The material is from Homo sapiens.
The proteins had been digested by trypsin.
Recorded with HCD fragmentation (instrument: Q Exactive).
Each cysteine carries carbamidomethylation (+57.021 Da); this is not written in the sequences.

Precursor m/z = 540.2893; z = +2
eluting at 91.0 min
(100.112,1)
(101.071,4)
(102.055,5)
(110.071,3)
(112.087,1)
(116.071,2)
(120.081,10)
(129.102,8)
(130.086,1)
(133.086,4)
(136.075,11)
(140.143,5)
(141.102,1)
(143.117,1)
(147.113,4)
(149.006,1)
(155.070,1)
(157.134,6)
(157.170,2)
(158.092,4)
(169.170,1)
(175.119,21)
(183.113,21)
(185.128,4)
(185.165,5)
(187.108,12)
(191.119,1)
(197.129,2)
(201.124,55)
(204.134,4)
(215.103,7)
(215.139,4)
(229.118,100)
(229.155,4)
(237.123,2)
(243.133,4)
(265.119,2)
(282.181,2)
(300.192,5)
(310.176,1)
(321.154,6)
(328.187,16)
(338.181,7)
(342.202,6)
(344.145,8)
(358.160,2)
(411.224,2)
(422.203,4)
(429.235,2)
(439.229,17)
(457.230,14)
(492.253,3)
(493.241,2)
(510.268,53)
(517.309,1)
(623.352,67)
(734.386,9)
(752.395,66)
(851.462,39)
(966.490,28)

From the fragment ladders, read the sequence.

The neutral mass calculated from the precursor m/z 540.2893 and charge 2+ is 1078.564 Da.

y ions read from the C-terminal end; the starting point is water plus a proton (19.018):
y1 175.119: +156.101 = R
y2 338.181: +163.062 = Y
y3 439.229: +101.048 = T
y4 510.268: +71.039 = A
y5 623.352: +113.084 = L/I
y6 752.395: +129.043 = E
y7 851.462: +99.067 = V
y8 966.490: +115.028 = D
Remainder from the last y ion to MH+: 113.08 = L/I

b ions: N-terminus first, starting mass one proton (1.007):
b2 229.118: +228.111 = a gap that fits D + L/I, or E + V, or M + P (order open)
b3 328.187: +99.069 = V
b4 457.230: +129.043 = E

So the match is LDVEIATYR, and its mass works out to 1078.566 Da. These steps cannot tell L from I.

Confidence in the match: very strong, 99%
Interpreted peaks: 102.055 immonium E | 112.087 immonium R-NH3 | 136.075 immonium Y | 157.134 int(IA-CO) | 158.092 y_1-NH3 | 175.119 y_1 | 185.128 int(IA) | 187.108 int(DV-CO) | 201.124 a_2 | 215.103 int(DV) | 215.139 int(EI-CO) | 229.118 b_2 | 237.123 int(TY-CO) | 243.133 int(EI) | 265.119 int(TY) | 300.192 a_3 | 310.176 b_3-H2O | 321.154 y_2-NH3 | 328.187 b_3 | 338.181 y_2 | 342.202 int(VEI) | 344.145 int(DVE) | 422.203 y_3-NH3 | 429.235 a_4 | 439.229 y_3 | 457.230 b_4 | 492.253 y_4-H2O | 493.241 y_4-NH3 | 510.268 y_4 | 623.352 y_5 | 734.386 y_6-H2O | 752.395 y_6 | 851.462 y_7 | 966.490 y_8